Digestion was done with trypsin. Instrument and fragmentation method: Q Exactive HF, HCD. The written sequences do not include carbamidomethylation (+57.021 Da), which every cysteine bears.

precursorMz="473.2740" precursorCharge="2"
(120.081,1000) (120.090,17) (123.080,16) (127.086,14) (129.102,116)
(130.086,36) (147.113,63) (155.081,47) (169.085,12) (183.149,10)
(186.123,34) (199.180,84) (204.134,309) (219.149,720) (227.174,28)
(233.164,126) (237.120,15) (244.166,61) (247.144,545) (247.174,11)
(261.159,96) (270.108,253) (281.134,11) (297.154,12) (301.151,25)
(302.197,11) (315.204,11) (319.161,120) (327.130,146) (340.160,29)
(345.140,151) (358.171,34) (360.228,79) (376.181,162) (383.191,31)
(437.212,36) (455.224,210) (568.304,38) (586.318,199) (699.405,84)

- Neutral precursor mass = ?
  Mass (neutral) 944.533 Da, computed as (m/z − 1.00728) × 2.

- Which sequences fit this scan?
  VFLLPGDGK (confidence 0.99)

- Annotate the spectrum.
  120.08 (immonium F); 127.09 (PG-CO internal); 129.10 (y1-H2O+); 130.09 (y1-NH3+); 147.11 (y1+); 155.08 (PG internal); 186.12 (y2-H2O+); 199.18 (LL-CO internal); 204.13 (y2+); 219.15 (a2+); 227.17 (LL internal); 233.16 (FL-CO internal); 237.12 (y5++); 247.14 (b2+); 261.16 (FL internal); 270.11 (PGD internal); 301.15 (y3-H2O+); 319.16 (y3+); 327.13 (PGDG internal); 358.17 (y4-H2O+); 360.23 (b3+); 376.18 (y4+); 383.19 (LPGD internal); 455.22 (y5-H2O+); 568.30 (y6-H2O+); 586.32 (y6+); 699.41 (y7+)

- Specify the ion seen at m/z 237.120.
  The ion at m/z 237.120 is y5++, corresponding to the last 5 residues (PGDGK), charge 2+.

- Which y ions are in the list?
  y1, y2, y3, y4, y5, y6 and y7.